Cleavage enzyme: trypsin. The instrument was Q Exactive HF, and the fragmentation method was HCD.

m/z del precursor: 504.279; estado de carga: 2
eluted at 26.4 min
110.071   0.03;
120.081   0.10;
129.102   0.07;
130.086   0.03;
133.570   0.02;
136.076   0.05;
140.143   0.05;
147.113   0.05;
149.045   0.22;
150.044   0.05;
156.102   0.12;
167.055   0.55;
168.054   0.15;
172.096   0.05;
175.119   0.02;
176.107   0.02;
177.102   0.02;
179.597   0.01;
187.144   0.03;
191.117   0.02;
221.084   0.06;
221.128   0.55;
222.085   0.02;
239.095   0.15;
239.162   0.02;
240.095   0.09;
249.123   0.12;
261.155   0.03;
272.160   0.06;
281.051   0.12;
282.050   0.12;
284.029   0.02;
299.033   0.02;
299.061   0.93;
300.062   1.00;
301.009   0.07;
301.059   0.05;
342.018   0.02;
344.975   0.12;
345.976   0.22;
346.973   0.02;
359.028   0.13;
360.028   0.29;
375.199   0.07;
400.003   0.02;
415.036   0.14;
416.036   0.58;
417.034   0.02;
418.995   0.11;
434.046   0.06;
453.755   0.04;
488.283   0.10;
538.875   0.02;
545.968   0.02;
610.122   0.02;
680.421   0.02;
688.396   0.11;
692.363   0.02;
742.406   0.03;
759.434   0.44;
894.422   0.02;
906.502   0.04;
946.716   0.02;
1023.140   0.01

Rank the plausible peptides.
TFAK(lac)LNNK
Probability: 90%
Also possible: none in contention

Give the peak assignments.
a2 221.128; y6 759.434; b2 249.123; y5 688.396; y4 488.283; imm. F 120.081; y1-H2O 129.102; y3 375.199; y1 147.113; y7 906.502; y7++ 453.755; y1-NH3 130.086; y2 261.155; y6-NH3 742.406

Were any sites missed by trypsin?
Missed sites: 0.

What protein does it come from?
Fatty acid synthase (LOC127751615, A0A9C6X906, Frankliniella occidentalis), residues 911 to 918.

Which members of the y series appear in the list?
y1, y2, y3, y4, y5, y6 and y7.

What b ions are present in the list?
b2.